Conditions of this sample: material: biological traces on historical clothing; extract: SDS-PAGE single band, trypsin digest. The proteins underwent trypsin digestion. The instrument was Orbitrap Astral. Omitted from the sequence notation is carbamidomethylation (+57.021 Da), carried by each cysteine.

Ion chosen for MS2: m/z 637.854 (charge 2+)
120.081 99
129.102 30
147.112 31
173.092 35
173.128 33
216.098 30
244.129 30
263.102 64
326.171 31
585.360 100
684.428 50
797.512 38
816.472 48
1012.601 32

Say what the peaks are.
* 147.112 = y(1)
* 585.360 = y(5)
* 684.428 = y(6)
* 797.512 = y(7)
* 1012.601 = y(9)
* 263.102 = b(2)
* 129.102 = y(1)-H2O
* 216.098 = internal SQ
* 326.171 = internal PVE
* 120.081 = immonium F

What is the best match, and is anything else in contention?
FDSQIVPVELK
ID confidence: very strong

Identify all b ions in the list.
b2.

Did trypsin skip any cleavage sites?
Count: 0.

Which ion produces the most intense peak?
Identity of m/z 585.360: y(5) - the last 5 residues (PVELK), charge 1+.

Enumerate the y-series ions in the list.
y1, y5, y6, y7 and y9.